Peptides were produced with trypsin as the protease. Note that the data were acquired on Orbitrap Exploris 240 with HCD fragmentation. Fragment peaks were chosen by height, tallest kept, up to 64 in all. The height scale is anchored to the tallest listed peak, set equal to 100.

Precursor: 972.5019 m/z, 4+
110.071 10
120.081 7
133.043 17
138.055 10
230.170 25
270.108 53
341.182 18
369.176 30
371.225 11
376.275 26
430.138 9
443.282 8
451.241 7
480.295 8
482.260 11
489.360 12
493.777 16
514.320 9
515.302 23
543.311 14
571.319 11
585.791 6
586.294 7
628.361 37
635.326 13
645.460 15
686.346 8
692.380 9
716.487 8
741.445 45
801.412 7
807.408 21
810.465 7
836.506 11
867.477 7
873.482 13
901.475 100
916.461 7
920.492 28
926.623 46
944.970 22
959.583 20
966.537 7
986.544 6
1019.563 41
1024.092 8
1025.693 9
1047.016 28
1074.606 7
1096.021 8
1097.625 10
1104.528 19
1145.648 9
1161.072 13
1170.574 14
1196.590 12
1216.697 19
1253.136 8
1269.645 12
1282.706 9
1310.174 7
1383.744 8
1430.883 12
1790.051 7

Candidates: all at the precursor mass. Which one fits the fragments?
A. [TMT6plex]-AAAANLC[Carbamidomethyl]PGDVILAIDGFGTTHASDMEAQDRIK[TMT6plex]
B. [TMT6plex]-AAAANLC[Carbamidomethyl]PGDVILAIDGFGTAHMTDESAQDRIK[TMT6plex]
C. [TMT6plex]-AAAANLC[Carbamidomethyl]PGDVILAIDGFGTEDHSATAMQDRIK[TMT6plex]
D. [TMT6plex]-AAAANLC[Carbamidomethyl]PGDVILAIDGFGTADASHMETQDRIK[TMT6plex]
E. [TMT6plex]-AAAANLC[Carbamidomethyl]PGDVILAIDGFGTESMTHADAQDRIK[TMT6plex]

(E)
b and y ions matched to peaks: 19 for A, 19 for B, 18 for C, 17 for D and 25 for E.

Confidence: 99%
Annotation:
110.071: imm H
120.081: imm F
133.043: imm C(cam)
230.170: cleaved tag
270.108: int PGD
369.176: int PGDV
376.275: y1
430.138: int C[Carbamidomethyl]PGD
443.282: b3
480.295: y6++
482.260: int PGDVI
489.360: y2
514.320: b4
628.361: b5
645.460: y3
692.380: y10++
741.445: b6
801.412: y12++
873.482: a7
901.475: b7
916.461: y14++
944.970: y15++
959.583: y6
1047.016: y17++
1074.606: y7
1096.021: y18-NH3++
1104.528: y18++
1145.648: y8
1161.072: y19++
1170.574: b10
1196.590: y20++
1253.136: y21++
1269.645: b11
1282.706: y9
1383.744: y10